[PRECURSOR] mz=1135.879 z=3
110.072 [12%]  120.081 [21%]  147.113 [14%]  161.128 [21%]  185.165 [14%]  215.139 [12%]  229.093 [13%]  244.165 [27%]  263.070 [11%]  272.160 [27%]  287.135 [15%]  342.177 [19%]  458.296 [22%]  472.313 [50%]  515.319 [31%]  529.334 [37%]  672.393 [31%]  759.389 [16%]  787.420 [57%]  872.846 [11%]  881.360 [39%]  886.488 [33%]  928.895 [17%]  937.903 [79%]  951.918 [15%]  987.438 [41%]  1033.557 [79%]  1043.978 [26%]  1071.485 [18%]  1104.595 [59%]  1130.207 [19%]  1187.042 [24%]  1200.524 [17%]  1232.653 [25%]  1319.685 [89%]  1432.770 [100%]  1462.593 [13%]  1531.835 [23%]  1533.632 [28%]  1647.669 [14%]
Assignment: SAIANAEHNYEM[Oxidation]DVNNLVISQAFVDEGPTLK
Certainty: highly likely, 90%
Modified residues: oxidation on M12 | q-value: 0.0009 | From protein: Large ribosomal subunit protein uL22 (rplV, F5HRV7) | Location: 53-83 | Neutral mass: 3404.615 Da | Order not fixed by the main ion series: S1-I3, A4-Y10, M12-D13, V14-L17, V18-V24, D25-E26, P28-L30
Ion assignments:
mz,ion
110.072,immonium H
120.081,immonium F
147.113,y1
244.165,a3
272.160,b3
287.135,int(SQA)
342.177,int(NNL)
458.296,y4
515.319,y5
759.389,y7
951.918,b17++
1071.485,b10
1130.207,precursor-NH3+++
1200.524,b11
1462.593,b13

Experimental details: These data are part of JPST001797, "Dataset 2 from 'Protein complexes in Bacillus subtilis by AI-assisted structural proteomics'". Sample species: Bacillus subtilis subsp. subtilis str. 168. The sample: strain: 168; material: cell debris (insoluble fraction); treatment: in-cell crosslinking with DSSO; fraction: SCX 7, SEC 7. Enzymatic digestion was performed using trypsin. The spectra were recorded on Q Exactive HF.